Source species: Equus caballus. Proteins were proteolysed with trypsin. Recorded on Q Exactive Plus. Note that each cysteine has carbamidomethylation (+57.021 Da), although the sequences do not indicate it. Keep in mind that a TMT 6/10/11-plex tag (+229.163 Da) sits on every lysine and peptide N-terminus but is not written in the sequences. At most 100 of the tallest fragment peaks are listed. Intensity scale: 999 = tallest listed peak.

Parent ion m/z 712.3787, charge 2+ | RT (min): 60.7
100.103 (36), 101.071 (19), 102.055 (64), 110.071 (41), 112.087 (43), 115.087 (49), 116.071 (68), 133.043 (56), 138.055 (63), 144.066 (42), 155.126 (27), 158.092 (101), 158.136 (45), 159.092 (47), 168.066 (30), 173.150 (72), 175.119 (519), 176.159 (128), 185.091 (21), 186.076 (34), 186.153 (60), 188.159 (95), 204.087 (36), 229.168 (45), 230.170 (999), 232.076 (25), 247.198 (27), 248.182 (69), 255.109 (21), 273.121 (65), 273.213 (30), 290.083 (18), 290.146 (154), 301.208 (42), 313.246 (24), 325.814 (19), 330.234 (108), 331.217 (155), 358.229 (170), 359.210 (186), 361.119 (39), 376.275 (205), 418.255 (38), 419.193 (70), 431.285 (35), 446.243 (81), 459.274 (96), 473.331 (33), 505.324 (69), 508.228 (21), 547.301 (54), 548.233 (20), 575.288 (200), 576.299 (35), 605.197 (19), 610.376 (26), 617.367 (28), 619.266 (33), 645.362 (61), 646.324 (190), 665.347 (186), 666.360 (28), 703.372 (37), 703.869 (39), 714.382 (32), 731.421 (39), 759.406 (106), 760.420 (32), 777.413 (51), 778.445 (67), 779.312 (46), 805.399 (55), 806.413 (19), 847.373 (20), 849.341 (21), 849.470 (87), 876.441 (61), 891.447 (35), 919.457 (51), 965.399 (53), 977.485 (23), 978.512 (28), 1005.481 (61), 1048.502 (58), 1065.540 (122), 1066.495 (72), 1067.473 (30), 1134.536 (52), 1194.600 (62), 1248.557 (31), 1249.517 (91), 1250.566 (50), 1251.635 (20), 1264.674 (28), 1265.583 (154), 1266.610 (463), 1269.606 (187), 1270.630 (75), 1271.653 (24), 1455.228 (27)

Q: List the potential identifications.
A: ESEAICEK
Probability: 0.99

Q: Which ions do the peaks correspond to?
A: imm(E) 102.055 | imm(C(cam)) 133.043 | whole tag 230.170 | a1 331.217 | b1 359.210 | y1 376.275 | a2 418.255 | b2 446.243 | y2 505.324 | a3 547.301 | b3 575.288 | b4 646.324 | y3 665.347 | p-H2O^2 703.372 | p-NH3^2 703.869 | b5 759.406 | y4-H2O 760.420 | y4 778.445 | y5 849.470 | a6 891.447 | b6 919.457 | y6 978.512 | b7 1048.502 | y7 1065.540